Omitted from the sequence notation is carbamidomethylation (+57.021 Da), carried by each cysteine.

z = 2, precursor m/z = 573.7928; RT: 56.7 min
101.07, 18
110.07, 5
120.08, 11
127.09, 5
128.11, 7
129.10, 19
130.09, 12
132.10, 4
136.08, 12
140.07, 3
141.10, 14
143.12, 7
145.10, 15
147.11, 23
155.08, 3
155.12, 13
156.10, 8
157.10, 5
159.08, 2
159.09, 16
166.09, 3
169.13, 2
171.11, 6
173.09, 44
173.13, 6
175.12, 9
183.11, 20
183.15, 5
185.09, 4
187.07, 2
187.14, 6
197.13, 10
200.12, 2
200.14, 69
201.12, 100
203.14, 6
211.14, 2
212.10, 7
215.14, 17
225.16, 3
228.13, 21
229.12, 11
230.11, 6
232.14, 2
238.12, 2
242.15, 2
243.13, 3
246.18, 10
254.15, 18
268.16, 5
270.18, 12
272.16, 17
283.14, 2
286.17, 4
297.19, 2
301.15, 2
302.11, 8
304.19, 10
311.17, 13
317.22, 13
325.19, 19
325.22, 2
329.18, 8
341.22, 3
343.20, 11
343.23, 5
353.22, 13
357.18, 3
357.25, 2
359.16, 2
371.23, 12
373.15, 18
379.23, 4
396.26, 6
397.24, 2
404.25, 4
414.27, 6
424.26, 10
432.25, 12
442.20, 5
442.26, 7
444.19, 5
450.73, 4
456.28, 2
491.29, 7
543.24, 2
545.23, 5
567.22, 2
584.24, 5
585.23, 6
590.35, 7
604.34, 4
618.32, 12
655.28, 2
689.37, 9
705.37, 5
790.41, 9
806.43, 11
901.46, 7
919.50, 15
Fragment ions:
147.11 → y1 +K
246.18 → y2 +V
317.22 → y3 +A
432.25 → y4 +D
618.32 → y5 +W
689.37 → y6 +A
790.41 → y7 +T
229.12 → b2 +DI
357.18 → b3 +Q
129.10 → y1-H2O
130.09 → y1-NH3
301.15 → y5-NH3 2+
450.73 → y8-H2O 2+
201.12 → a2
329.18 → a3
325.19 → IQT-H2O internal
343.20 → IQT internal
373.15 → AWD internal
444.19 → AWDA internal
101.07 → imm. Q
159.09 → imm. W
Peptide call: DIQTAWDAVK
Conf.: 99%
Modified residues: none
Chemical formula: C51H79N13O17
Monoisotopic mass: 1145.5717 Da
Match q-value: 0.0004
From protein: 2-isopropylmalate synthase (PTTT1_LOCUS46617, A0A8J9SG73)
Taxon: Phaeodactylum tricornutum
Order taken from the database: D1-I2

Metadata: Organism(s): Phaeodactylum tricornutum. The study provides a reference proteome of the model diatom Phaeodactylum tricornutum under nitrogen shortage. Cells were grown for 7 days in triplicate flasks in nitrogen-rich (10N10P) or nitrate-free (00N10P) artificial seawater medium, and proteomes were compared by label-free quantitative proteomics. 20 µg protein stacked in NuPAGE gel, in-gel trypsin digestion, tip-based strong cation exchange into 4 fractions, C18 desalting; nanoLC (Reprosil C18, 140 min gradient) on Q Exactive HF, data-dependent MS/MS. Sample details: strain: Pt1 CCMP2561; material: cells; time: 7 days. The proteins had been digested by trypsin. Recorded with HCD fragmentation (instrument: Q Exactive HF).